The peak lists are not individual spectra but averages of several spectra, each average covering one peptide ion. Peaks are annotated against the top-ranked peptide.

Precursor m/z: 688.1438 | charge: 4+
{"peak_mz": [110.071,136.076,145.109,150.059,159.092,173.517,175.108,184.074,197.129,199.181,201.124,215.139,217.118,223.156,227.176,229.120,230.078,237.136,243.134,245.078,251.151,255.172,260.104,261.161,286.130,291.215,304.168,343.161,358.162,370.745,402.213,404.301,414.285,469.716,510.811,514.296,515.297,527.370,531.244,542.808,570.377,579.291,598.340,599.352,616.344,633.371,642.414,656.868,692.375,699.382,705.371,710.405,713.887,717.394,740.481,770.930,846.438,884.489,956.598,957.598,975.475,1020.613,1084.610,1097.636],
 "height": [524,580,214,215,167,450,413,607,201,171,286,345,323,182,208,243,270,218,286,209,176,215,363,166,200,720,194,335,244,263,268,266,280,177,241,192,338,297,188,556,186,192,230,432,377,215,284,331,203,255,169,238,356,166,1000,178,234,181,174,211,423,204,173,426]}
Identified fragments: {"y1": 291.215, "y6 2+": 514.296, "y7": 1084.610, "y7 2+": 542.808, "y8 2+": 599.352, "y9 2+": 656.868, "y10 2+": 713.887, "y13 2+": 884.489, "b3": 414.285, "b4": 527.370, "b6": 740.481, "b9": 1097.636, "y7-CH4SO": 1020.613, "y7-CH4SO 2+": 510.811, "y10-NH3 2+": 705.371, "internal-LND": 343.161, "internal-IED": 358.162, "imm(Y)": 136.076, "cleaved tag": 145.109}
Assignment: [iTRAQ4plex]-VLGINVIEDILNDIGPYGM[Oxidation]K[iTRAQ4plex]K[iTRAQ4plex]
Match confidence: near certain
Molecular formula: C116[13C]9H209N28[15N]3O35S; Explained intensity: 37%

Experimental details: Taxon: Plasmodium falciparum. Fragmented by HCD.